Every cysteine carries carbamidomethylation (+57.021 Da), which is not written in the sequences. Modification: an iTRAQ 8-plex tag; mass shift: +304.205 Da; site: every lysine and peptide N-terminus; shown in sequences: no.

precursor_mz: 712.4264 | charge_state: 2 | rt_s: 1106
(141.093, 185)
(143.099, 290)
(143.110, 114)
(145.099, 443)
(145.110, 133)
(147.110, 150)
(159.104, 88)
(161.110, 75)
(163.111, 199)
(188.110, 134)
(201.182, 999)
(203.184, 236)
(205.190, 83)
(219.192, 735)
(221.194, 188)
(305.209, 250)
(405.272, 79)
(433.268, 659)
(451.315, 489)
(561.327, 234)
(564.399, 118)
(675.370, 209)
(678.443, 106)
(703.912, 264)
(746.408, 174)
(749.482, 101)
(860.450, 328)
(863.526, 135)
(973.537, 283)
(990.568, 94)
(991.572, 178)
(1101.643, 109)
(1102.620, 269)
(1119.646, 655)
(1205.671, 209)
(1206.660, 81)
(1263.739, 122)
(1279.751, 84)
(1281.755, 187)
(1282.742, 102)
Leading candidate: QQNANLK
Certainty: almost certain
Chemical formula: C47[13C]14H106N18[15N]2O18
Error: -1.5 ppm
Observed mass: 1422.838 Da
Fragment ions:
305.209	whole tag
405.272	a1+
433.268	b1+
451.315	y1+
561.327	b2+
564.399	y2+
675.370	b3+
678.443	y3+
703.912	parent-NH3++
746.408	b4+
749.482	y4+
860.450	b5+
863.526	y5+
973.537	b6+
991.572	y6+

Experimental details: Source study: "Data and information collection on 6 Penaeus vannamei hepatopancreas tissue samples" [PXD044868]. Sampled organism(s): Penaeus vannamei. Recorded for this sample: material: hepatopancreas; treatment: white spot syndrome virus infection; time: 12 h post infection. Protease used: trypsin. MS used: Q Exactive HF.